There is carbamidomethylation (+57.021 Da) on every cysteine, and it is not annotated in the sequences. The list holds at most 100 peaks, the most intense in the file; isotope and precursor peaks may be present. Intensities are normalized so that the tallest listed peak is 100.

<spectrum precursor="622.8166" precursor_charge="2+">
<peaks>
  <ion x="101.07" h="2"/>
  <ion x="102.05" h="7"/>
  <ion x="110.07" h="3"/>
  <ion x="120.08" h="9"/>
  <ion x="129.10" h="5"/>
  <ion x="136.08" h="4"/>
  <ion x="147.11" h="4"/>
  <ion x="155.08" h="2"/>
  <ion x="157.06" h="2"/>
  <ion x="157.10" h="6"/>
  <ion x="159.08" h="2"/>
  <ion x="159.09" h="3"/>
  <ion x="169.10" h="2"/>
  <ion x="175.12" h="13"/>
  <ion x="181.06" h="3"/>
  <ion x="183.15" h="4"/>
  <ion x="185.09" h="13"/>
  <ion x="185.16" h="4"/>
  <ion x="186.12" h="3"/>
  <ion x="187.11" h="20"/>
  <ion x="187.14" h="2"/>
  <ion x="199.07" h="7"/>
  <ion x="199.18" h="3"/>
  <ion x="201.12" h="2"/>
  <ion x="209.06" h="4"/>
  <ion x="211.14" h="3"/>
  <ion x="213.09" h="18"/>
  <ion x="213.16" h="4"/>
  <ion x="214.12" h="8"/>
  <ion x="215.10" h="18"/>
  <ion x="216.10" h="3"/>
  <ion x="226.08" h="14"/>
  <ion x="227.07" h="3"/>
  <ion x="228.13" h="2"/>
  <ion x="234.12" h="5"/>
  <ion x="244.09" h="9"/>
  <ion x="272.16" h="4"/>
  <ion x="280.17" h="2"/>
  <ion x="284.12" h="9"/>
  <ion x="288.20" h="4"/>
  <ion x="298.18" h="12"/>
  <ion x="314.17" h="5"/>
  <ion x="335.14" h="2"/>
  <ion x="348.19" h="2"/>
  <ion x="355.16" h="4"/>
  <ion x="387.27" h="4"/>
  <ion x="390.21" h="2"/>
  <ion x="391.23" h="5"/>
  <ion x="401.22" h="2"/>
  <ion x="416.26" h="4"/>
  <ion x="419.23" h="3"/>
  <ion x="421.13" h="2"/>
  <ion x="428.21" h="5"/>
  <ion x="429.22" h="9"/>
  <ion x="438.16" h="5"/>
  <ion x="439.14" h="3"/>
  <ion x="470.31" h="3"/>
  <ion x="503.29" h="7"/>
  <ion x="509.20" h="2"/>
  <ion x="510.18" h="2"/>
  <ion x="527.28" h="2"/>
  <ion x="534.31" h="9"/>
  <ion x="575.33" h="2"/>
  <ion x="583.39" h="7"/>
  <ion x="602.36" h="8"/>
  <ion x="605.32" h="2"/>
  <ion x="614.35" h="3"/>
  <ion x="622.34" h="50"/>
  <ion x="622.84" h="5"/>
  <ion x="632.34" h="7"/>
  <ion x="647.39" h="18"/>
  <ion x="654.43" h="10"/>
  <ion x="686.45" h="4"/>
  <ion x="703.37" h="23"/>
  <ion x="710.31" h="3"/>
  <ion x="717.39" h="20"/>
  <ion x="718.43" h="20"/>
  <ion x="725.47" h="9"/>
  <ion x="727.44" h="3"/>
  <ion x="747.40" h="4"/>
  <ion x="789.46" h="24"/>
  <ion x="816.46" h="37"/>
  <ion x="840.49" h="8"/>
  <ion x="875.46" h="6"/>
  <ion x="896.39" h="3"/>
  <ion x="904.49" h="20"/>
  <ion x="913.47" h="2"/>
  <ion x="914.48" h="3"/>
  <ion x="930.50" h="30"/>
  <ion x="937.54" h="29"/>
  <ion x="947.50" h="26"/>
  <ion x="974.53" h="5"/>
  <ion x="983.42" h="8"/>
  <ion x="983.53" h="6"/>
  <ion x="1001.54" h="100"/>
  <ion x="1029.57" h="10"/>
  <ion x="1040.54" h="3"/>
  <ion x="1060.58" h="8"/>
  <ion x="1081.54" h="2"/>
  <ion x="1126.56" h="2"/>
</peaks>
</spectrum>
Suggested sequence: ENPDAALM[Oxidation]VLR (high, 99%)
Mods: oxidation on M8
Formula: C52H89N15O18S
Explained intensity: 40%
Cleavages seen: 9 of 10
Measured neutral mass: 1243.619 Da
Order taken from the database: E1-N2
Fragment annotation: 102.05 [a(1)], 175.12 [y(1)], 216.10 [a(2)], 226.08 [b(2)-H2O], 227.07 [b(2)-NH3], 244.09 [b(2)], 284.12 [internal PDA], 288.20 [y(2)], 355.16 [internal PDAA], 387.27 [y(3)], 438.16 [b(4)-H2O], 439.14 [b(4)-NH3], 470.31 [y(4)-CH4SO], 509.20 [b(5)-H2O], 510.18 [b(5)-NH3], 534.31 [y(4)], 583.39 [y(5)-CH4SO], 647.39 [y(5)], 654.43 [y(6)-CH4SO], 718.43 [y(6)], 725.47 [y(7)-CH4SO], 789.46 [y(7)], 840.49 [y(8)-CH4SO], 904.49 [y(8)], 937.54 [y(9)-CH4SO], 983.53 [y(9)-H2O], 1001.54 [y(9)]

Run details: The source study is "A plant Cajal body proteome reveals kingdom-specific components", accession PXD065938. Source species: Nicotiana benthamiana. Proteins were subjected to digestion with trypsin. The software merged each recognised isotope cluster into one peak at charge 1.